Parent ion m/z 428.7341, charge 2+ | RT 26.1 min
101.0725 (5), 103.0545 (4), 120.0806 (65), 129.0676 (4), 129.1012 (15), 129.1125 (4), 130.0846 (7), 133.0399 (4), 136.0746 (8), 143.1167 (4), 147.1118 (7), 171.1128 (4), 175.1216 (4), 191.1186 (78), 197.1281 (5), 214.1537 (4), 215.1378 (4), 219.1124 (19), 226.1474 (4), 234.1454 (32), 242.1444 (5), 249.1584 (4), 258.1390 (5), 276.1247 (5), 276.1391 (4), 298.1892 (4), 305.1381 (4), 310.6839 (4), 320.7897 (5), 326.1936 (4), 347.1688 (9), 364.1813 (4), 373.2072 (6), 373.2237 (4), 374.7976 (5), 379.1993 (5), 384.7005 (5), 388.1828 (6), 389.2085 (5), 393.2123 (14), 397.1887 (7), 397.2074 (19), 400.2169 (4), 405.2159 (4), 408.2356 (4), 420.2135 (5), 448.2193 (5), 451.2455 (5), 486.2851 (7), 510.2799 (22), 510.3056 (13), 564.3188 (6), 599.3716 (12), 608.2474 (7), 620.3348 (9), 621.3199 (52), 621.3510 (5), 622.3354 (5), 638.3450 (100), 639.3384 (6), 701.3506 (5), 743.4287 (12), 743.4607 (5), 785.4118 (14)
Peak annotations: y1 +K 147.1118 | y2 +S 234.1454 | y3 +Y 397.2074 | y5 +QL 638.3450 | y6 +F 785.4118 | y6++ 393.2123 | b2 +AF 219.1124 | b3 +Q 347.1688 | y1-H2O 129.1012 | y1-NH3 130.0846 | y3-H2O 379.1993 | y5-H2O 620.3348 | y5-NH3 621.3199 | y6-NH3++ 384.7005 | a2 191.1186 | precursor-NH3++ 420.2135 | imm F 120.0806 | imm Y 136.0746
Call: AFQLYSK
Certainty: confident
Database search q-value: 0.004
Order not fixed by the main ion series: none

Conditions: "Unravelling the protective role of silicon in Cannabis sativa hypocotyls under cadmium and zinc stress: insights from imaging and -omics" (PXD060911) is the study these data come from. Origin (species): Cannabis sativa. The study asks how cadmium and zinc stress affect bast fibre formation in young hemp hypocotyls, and whether silicon protects against them. Plants were grown as control, silicon alone, cadmium, cadmium plus silicon, zinc, and zinc plus silicon, with 4 biological replicates each. Hypocotyl cell wall proteins were extracted in fractions and analysed by proteomics alongside microscopy. The sample: material: hypocotyl; treatment: cadmium + silicon. The protein sample was treated with trypsin for digestion. MS instrument: TripleTOF 6600 | fragmentation: CID.